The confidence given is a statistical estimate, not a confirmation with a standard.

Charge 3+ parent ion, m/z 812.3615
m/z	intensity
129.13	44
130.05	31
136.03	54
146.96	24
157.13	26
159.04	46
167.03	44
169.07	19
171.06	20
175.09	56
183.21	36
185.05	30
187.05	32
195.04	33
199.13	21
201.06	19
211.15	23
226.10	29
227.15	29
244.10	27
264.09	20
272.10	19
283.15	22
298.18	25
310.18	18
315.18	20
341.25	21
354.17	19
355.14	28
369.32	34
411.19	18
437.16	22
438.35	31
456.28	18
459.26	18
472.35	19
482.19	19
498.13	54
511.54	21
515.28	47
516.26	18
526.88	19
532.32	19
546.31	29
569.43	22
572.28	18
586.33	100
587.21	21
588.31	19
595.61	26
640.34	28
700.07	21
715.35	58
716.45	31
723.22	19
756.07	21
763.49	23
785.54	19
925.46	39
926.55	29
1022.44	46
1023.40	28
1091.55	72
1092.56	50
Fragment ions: no ion series assigned
Sequence: not identified
Observed mass: 2434.063 Da

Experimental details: Sample from Mus musculus. Tandem mass spectra were obtained on Orbitrap Fusion Lumos. Fragment masses are of low resolution, good to about 0.5 m/z.